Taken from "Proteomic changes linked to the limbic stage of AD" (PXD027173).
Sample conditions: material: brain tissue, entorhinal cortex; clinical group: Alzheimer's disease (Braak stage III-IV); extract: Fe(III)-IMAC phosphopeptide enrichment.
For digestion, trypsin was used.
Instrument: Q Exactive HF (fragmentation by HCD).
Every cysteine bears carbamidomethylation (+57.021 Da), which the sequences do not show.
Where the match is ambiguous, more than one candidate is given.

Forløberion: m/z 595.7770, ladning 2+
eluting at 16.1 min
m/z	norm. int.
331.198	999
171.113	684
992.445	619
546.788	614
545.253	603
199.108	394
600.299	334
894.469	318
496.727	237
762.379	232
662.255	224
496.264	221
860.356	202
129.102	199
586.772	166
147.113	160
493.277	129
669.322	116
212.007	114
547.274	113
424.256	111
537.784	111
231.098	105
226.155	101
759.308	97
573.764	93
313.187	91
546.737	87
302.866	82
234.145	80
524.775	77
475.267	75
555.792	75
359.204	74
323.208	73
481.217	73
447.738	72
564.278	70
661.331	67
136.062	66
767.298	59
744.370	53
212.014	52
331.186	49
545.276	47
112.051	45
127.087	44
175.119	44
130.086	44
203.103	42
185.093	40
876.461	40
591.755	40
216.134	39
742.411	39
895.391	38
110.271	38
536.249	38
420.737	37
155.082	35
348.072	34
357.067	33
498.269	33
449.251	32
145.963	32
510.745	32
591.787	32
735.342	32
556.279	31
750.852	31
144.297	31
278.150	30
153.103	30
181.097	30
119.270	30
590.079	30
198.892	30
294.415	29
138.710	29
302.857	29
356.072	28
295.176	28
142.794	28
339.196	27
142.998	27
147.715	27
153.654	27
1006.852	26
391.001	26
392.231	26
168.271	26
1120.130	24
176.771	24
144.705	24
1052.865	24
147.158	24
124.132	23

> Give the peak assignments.
y(1) +K 147.113
y(2) +S 234.145
y(3) +P 331.198
y(6) +PGD 600.299
y(7) +S(+79.97) 767.298
y(8) +K 895.391
y(9) +P 992.445
y(9)++ 496.727
y(10)++ +P 545.253
b(2) +TP 199.108
b(4) +PK 424.256
b(8) 860.356
y(1)-H2O 129.102
y(1)-NH3 130.086
y(2)-H2O 216.134
y(3)-H2O 313.187
y(7)-H3PO4 669.322
y(9)-H3PO4 894.469
y(9)-H3PO4++ 447.738
y(10)-H3PO4++ 496.264
y(10)-H2O++ 536.249
b(2)-H2O 181.097
b(3)-H2O 278.150
b(5)-H3PO4 493.277
b(8)-H3PO4 762.379
a(2) 171.113
p-H3PO4++ 546.788
p-H2O++ 586.772
PG-CO internal 127.087
PG internal 155.082
PS internal 185.093
PK internal 226.155
PPK internal 323.208
PKS(+79.97)PGD internal 662.255

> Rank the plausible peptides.
  TPPKS(+79.97)PGDPSK (very strong)

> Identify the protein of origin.
Tubulin polymerization-promoting protein (TPPP, O94811), residues 14 to 24.